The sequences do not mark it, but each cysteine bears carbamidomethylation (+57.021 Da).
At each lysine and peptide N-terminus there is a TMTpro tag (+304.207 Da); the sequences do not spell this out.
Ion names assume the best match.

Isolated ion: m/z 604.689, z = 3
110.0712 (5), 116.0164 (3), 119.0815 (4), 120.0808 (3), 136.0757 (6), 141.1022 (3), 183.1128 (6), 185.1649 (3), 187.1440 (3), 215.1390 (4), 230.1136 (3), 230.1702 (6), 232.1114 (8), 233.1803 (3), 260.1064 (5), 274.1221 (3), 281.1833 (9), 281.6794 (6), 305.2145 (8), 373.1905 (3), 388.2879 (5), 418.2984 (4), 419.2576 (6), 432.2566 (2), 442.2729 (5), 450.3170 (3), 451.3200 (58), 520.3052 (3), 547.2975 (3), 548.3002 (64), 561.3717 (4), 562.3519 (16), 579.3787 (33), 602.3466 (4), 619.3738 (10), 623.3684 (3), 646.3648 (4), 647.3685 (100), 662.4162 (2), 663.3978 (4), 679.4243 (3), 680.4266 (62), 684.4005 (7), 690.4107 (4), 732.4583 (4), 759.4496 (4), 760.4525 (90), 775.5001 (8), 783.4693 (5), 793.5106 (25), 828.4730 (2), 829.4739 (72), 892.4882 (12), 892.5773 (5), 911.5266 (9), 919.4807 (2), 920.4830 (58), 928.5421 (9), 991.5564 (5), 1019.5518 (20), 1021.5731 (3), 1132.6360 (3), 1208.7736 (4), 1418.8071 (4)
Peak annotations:
451.32 → y1 +K
579.38 → y2 +Q
680.43 → y3 +T
793.51 → y4 +L
892.58 → y5 +V
419.26 → b1 +N
548.30 → b2 +E
647.37 → b3 +V
760.45 → b4 +L
920.48 → b5 +C
1019.55 → b6 +V
1132.64 → b7 +L
561.37 → y2-H2O
562.35 → y2-NH3
281.68 → y2-NH3++
662.42 → y3-H2O
663.40 → y3-NH3
775.50 → y4-H2O
520.31 → a2
619.37 → a3
732.46 → a4
892.49 → a5
991.56 → a6
187.14 → internal LT-CO
215.14 → internal LT
230.11 → internal TQ
232.11 → internal CV-CO
260.11 → internal CV
274.12 → internal LC
373.19 → internal VLC
305.21 → intact tag
Possible identities:
#1 NEVLCVLTQK [high, 99%]
Molecular formula: C67[13C]14H140N16[15N]4O23S; Species: Rattus norvegicus; Precursor neutral mass: 1811.045 Da; Order taken from the database: none

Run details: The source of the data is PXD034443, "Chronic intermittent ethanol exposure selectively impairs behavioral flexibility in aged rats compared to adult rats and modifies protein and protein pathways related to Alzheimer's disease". Sampled organism(s): Rattus norvegicus. Sample details: material: hippocampus; time: young adult (8 weeks old at start); tmt mix: ethanol gavage and water gavage rats; fraction: 13. Proteins were subjected to digestion with trypsin. Recorded on Q Exactive HF.